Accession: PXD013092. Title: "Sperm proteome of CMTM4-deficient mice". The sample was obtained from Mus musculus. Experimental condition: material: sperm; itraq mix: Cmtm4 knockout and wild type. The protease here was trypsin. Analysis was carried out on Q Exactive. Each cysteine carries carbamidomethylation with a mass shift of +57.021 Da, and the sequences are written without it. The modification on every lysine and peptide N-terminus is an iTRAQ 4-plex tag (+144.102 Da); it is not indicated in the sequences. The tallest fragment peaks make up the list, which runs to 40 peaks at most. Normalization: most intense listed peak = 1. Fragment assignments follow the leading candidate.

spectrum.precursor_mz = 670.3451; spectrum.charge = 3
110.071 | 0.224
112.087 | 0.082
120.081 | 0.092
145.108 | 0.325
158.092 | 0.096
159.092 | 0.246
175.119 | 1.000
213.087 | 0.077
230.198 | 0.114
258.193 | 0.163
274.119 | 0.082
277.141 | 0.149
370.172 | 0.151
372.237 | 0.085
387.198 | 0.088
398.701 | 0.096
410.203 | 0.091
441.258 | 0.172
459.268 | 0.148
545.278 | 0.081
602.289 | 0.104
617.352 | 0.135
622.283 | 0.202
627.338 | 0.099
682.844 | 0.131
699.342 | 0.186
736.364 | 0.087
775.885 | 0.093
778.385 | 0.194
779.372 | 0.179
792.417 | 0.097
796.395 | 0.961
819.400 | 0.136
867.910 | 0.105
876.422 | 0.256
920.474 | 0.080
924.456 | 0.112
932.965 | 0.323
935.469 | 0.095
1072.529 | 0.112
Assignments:
m/z 175.119: y1 +R
m/z 387.198: y3 +PD
m/z 602.289: y6 +GAS
m/z 699.342: y7 +P
m/z 796.395: y8 +P
m/z 398.701: y8 2+
m/z 682.844: y12 2+
m/z 775.885: y13 2+ +W
m/z 819.400: y14 2+ +S
m/z 876.422: y15 2+ +N
m/z 258.193: b1 +L
m/z 372.237: b2 +N
m/z 459.268: b3 +S
m/z 792.417: b5 +WF
m/z 920.474: b6 +Q
m/z 158.092: y1-NH3
m/z 370.172: y3-NH3
m/z 778.385: y8-H2O
m/z 779.372: y8-NH3
m/z 935.469: y9-NH3
m/z 1072.529: y10-NH3
m/z 867.910: y15-NH3 2+
m/z 441.258: b3-H2O
m/z 627.338: b4-H2O
m/z 230.198: a1
m/z 213.087: int PD
m/z 274.119: int SW
m/z 410.203: int PPGAS
m/z 110.071: H immonium
m/z 112.087: R-NH3 immonium
m/z 120.081: F immonium
m/z 159.092: W immonium
m/z 145.108: intact tag
Ranked matches: {"LNSWFQHRPPGASPDR": "99%"}
Elemental formula: C87[13C]3H133N28[15N]O24; Theoretical neutral mass: 2008.0149 Da; Precursor mass error: -0.7 ppm; Share of listed intensity explained: 85%; Protein match: Mannosyl-oligosaccharide glucosidase (Mogs, Q80UM7); Position in protein: 280-295; Species: Mus musculus; Measured neutral mass: 2008.013 Da